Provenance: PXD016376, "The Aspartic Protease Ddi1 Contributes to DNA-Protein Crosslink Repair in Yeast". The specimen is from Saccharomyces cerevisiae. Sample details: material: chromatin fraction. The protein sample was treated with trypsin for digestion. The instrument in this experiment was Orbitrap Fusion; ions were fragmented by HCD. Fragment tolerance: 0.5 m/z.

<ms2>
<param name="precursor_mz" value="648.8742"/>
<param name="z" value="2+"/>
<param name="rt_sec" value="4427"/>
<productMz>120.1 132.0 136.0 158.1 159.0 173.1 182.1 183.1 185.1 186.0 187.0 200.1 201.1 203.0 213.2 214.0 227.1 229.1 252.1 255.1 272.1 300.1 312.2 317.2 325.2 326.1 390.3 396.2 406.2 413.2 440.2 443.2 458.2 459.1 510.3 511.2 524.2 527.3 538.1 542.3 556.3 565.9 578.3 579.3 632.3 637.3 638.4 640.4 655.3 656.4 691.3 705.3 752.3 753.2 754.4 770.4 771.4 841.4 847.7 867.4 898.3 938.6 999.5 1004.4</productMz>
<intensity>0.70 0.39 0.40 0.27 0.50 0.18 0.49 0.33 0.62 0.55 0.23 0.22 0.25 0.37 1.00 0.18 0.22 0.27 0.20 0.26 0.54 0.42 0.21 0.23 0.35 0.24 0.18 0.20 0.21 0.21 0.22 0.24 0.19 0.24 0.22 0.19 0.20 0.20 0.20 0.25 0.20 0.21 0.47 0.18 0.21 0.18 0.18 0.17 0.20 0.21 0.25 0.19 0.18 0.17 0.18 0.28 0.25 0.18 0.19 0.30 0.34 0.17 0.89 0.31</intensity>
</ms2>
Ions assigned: 317.2 -> y3+ +LGK | 527.3 -> y5+ +PL | 229.1 -> b2+ +EV | 443.2 -> b4+ +DV | 556.3 -> b5+ +I | 655.3 -> b6+ +V | 770.4 -> b7+ +D | 867.4 -> b8+ +P | 413.2 -> y4-NH3+ | 510.3 -> y5-NH3+ | 637.3 -> b6-H2O+ | 752.3 -> b7-H2O+ | 201.1 -> a2+
Proposed peptide: EVDVIVDPLLGK [99%]
Calculated mass: 1295.7337 Da
Error: +0.1 ppm
Bonds covered: 7 of 11
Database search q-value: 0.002
Organism: Saccharomyces cerevisiae
Specificity: one end was not made by the enzyme
Order not fixed by the main ion series: E1-V2, D3-V4, L10-K12